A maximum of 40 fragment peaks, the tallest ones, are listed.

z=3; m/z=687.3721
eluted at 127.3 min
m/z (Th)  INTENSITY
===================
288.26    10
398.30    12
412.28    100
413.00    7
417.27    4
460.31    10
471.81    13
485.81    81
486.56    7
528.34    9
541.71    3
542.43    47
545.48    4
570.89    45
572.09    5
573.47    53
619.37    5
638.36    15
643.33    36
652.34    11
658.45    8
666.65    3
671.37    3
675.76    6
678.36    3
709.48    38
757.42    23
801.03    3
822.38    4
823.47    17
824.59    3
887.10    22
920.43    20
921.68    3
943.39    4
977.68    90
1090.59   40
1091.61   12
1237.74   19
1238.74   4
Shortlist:
  [TMT6plex]-TELLHFLGYNPEEIR	0.99
Molecular formula: C92[13C]4H147N22[15N]O27; Error: +0.2 ppm; Share of listed intensity explained: 90%; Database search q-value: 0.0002; Observed mass: 2059.094 Da
Identified fragments:
412.28 b5^2
977.68 y8
485.81 b6^2
573.47 b3
542.43 b7^2
570.89 b8^2
1090.59 y9
709.48 b10^2
643.33 y5
757.42 y6
887.10 b13^2
920.43 y7
1237.74 y10
823.47 b5
1091.61 y9 M+1
652.34 b9^2
288.26 y2
460.31 b2
528.34 y4-H2O
658.45 a4
619.37 y10^2
822.38 b12^2
1238.74 y10 M+1
545.48 a3
417.27 y3
824.59 b5 M+1
801.03 y13^2

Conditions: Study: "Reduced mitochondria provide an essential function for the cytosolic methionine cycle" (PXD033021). Species: Paratrimastix pyriformis. The sample: material: cells; tmt channels: differential centrifugation subcellular fractions (LOPIT). Digestion enzyme: trypsin. Spectra were acquired by CID fragmentation; the instrument was Orbitrap Fusion. Fragment masses are of low resolution, good to about 0.5 m/z.